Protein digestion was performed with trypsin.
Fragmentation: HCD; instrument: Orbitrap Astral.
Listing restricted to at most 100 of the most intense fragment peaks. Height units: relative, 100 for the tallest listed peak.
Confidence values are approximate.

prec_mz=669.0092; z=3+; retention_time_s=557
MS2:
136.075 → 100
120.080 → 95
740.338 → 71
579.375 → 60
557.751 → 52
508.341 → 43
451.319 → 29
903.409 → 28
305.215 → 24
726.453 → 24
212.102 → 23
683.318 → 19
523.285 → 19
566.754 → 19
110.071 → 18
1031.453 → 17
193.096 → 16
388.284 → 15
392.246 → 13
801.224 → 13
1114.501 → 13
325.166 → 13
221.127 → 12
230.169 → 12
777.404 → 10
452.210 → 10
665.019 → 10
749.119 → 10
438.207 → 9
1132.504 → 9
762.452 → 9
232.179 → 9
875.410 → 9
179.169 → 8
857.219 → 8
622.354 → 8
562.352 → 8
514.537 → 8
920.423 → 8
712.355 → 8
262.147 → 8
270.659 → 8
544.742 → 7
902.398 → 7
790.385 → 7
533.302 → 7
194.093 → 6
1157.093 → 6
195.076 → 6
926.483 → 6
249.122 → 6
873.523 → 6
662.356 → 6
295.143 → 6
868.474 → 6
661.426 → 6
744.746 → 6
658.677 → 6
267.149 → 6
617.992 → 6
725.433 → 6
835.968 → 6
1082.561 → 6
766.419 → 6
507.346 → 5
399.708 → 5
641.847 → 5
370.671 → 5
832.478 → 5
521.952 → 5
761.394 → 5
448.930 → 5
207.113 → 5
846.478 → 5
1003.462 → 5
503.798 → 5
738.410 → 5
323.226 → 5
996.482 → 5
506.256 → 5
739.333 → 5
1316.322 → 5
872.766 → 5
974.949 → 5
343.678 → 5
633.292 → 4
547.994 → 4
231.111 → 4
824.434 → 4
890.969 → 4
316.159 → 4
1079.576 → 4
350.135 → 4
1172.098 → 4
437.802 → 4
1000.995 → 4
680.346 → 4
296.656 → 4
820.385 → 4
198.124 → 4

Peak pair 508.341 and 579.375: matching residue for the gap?
They sit 71.034 apart, and that matches alanine (A) (residue mass 71.037).

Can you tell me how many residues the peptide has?
The peptide has 12 residues.

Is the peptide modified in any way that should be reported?
Yes. Mods: a TMTpro tag on the N-terminus, carbamidomethylation on C3 and a TMTpro tag on K12.

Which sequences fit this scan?
(tmtpro)-SMC(cam)GYQTFFAGK(tmtpro)
Chance of being right: 99%

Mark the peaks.
Y immonium 136.075 | F immonium 120.080 | b4 740.338 | y3 579.375 | y2 508.341 | y1 451.319 | b5 903.409 | whole tag 305.215 | y4 726.453 | b3 683.318 | b2 523.285 | b6 1031.453 | b1 392.246 | b7-H2O 1114.501 | TF-CO internal 221.127 | b7 1132.504 | a5 875.410 | y3-NH3 562.352 | TF internal 249.122 | y5 873.523 | FF internal 295.143 | FF-CO internal 267.149 | a6 1003.462 | TF-H2O internal 231.111